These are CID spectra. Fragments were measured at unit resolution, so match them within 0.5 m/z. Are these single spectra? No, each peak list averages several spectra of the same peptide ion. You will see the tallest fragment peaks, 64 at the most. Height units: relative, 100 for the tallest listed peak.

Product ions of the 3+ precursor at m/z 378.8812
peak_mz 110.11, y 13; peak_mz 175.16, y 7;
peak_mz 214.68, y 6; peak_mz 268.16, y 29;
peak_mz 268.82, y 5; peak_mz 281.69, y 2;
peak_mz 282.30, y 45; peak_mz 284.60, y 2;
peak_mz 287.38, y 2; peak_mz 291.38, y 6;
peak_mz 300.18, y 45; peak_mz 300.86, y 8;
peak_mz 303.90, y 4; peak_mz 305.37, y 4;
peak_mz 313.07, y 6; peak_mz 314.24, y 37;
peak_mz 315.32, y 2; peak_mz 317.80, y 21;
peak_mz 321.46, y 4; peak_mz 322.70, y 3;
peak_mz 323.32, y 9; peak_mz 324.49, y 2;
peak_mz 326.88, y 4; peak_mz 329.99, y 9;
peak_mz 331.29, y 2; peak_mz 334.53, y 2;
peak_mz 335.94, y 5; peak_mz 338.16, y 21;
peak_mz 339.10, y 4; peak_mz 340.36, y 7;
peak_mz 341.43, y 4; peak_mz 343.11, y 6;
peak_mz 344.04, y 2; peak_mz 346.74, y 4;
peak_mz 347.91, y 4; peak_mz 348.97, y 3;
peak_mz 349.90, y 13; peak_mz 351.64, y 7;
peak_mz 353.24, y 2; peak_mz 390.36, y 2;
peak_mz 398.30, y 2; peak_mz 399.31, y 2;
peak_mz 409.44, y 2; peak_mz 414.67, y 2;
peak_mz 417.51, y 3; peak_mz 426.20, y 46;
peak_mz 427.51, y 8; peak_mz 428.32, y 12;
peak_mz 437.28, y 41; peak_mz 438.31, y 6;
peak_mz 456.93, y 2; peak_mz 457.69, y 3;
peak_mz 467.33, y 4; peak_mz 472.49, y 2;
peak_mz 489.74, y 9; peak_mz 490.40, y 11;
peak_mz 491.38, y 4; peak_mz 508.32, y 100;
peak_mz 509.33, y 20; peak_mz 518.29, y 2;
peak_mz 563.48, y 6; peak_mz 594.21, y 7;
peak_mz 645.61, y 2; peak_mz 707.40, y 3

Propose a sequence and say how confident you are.
(+229.16)-M(+15.99)LHAVYR (98%)

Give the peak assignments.
110.11 → Imm-H
175.16 → y1
314.24 → b3^2
323.32 → y5^2
338.16 → y2
349.90 → b4^2
399.31 → b5^2
437.28 → y3
438.31 → y3+i
490.40 → b2
491.38 → b2+i
508.32 → y4
509.33 → y4+i